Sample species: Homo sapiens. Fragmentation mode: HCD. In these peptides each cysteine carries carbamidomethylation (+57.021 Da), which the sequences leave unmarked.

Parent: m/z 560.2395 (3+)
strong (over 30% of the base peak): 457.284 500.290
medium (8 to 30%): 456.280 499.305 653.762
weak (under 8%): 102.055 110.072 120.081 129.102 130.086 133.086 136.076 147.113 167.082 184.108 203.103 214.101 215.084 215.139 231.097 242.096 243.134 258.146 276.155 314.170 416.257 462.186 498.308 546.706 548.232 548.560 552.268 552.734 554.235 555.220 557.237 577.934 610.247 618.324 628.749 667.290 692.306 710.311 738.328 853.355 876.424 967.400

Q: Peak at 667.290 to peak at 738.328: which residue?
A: Delta = 71.038; match: alanine (A) (residue mass 71.037).

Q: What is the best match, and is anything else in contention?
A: {"QMISDHNDADFEEK": "very strong"}

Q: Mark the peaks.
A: [(102.055, "imm E"), (110.072, "imm H"), (120.081, "imm F"), (129.102, "y1-H2O"), (130.086, "y1-NH3"), (147.113, "y1"), (203.103, "y3^2"), (242.096, "b2-H2O"), (258.146, "y2-H2O"), (276.155, "y2"), (462.186, "b8-H2O^2"), (552.268, "y4"), (552.734, "y9^2"), (554.235, "precursor-H2O^3"), (555.220, "b10-H2O^2"), (557.237, "b5-H2O"), (610.247, "y10^2"), (628.749, "b11-H2O^2"), (653.762, "y11^2"), (667.290, "y5"), (710.311, "y12^2"), (738.328, "y6"), (853.355, "y7"), (967.400, "y8")]

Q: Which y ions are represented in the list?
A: y1, y2, y3, y4, y5, y6, y7, y8, y9, y10, y11 and y12.

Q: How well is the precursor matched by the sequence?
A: Referenced to the computed m/z of 560.2386, the error is +1.6 ppm.

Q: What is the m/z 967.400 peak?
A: The ion observed at m/z 967.400 is y8. It represents the last 8 residues (NDADFEEK), charge 1+.